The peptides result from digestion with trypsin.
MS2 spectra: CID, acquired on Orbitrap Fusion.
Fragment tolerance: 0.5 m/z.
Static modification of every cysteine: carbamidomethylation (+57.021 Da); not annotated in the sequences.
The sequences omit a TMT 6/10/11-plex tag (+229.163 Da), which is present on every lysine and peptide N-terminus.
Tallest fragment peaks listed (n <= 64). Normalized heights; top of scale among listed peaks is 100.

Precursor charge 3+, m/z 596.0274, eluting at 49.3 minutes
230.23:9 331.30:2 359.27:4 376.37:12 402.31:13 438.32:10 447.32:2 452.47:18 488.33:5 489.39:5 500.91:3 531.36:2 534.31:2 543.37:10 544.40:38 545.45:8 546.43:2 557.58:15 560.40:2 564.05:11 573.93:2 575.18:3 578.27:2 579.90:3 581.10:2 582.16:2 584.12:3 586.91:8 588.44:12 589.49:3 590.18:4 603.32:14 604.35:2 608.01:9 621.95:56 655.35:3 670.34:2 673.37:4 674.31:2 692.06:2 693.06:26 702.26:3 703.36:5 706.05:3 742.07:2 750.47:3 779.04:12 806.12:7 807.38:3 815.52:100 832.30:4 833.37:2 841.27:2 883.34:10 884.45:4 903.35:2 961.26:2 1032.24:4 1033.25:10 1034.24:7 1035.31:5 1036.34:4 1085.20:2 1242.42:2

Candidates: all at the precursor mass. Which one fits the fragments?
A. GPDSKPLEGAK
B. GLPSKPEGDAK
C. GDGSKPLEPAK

Selected: C, GDGSKPLEPAK. Counting the matched b and y ions gives 6 for A, 6 for B and 17 for C.

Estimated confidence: almost certain
Peak labels: b3++ 230.23, y1-NH3 359.27, y1 376.37, b2 402.31, y2 447.32, b5++ 452.47, y3 544.40, y3 isotope 545.45, b7++ 557.58, precursor-H2O+++ 590.18, b8++ 621.95, b9++ 670.34, y4 673.37, y4 isotope 674.31, y9++ 693.06, b10++ 706.05, y10++ 750.47